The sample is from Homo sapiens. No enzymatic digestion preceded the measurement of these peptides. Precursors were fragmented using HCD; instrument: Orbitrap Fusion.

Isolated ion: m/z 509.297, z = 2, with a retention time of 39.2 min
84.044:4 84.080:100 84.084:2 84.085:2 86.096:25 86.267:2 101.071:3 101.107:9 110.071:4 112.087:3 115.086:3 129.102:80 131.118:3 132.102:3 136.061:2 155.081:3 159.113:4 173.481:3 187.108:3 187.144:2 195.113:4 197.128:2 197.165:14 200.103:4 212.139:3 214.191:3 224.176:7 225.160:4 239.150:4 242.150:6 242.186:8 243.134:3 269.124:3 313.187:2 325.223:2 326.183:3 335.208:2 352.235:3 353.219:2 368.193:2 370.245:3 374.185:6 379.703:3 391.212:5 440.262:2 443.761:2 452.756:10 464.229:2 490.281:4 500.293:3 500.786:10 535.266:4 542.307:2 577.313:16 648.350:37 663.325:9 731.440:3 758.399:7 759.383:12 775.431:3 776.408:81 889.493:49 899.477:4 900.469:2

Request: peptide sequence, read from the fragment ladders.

The precursor ion at m/z 509.297 carries charge 2+, so its neutral mass is 1016.579 Da.

The y series goes from the C-terminus, and its starting value is water plus a proton (19.018):
y1 132.102: +113.084 = L/I
y3 391.212: +259.110 = a gap (could be C + R, or M + Q, in either order)
y4 490.281: +99.069 = V
y5 577.313: +87.032 = S
y6 648.350: +71.037 = A
y7 776.408: +128.058 = Q
y8 889.493: +113.085 = L/I
The last y ion falls 128.09 short of MH+, which corresponds to K

b series read N-terminus first; origin at a proton (1.007):
b2 242.186: +241.179 = a gap (could be K + L/I, in either order)
b3 370.245: +128.059 = Q

These steps get as far as KLQASV<gap 259.110>L, leaving the gaps open. Read L as L or I.

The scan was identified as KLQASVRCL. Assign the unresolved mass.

259.110 Da is RC, whose residues add up to 259.110.
Calculated mass 1016.580 Da; observed 1016.579 Da.

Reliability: 99%
Fragment assignments:
immonium Q-NH3 84.044
immonium K-NH3 84.080
immonium L/I 86.096
immonium Q 101.071
a1 101.107
immonium R-NH3 112.087
y1 132.102
internal-SV-CO 159.113
internal-SV 187.108
internal-QA 200.103
b4-H2O^2 212.139
a2 214.191
b2-H2O 224.176
b2-NH3 225.160
internal-LQ 242.150
b2 242.186
internal-LQA 313.187
b3-H2O 352.235
b3-NH3 353.219
b3 370.245
y3-NH3 374.185
y7-H2O^2 379.703
y3 391.212
y4 490.281
p-H2O^2 500.293
p-NH3^2 500.786
y5 577.313
y6 648.350
y7-H2O 758.399
y7-NH3 759.383
y7 776.408
y8 889.493